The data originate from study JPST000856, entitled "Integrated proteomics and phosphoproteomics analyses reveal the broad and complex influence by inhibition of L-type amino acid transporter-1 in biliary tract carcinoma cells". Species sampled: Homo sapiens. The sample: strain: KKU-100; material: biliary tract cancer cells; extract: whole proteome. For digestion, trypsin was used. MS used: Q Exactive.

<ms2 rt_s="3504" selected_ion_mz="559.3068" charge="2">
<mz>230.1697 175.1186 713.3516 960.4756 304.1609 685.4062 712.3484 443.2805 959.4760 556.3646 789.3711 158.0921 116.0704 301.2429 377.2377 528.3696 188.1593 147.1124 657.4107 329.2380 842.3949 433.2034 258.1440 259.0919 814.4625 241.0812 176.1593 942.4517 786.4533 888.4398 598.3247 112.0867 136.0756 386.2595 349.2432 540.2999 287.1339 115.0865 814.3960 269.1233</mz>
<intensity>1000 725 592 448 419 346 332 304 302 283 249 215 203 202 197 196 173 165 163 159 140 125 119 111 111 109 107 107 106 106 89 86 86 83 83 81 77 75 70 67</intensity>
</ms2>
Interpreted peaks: 175.1186 is y1, 304.1609 is y2, 433.2034 is y3, 789.3711 is y7, 329.2380 is b1, 386.2595 is b2, 443.2805 is b3, 556.3646 is b4, 685.4062 is b5, 158.0921 is y1-NH3, 287.1339 is y2-NH3, 301.2429 is a1, 528.3696 is a4, 657.4107 is a5, 112.0867 is imm. R-NH3, 230.1697 is cleaved tag
Suggested sequence: (tmt)-VGGLEEER [0.99]
Formula: C44[13C]4H81N12[15N]O17
Monoisotopic mass: 1116.5978 Da
Intensity explained: 54%
Bonds covered: 7 of 7
Measured neutral mass: 1116.599 Da
Order taken from the database: none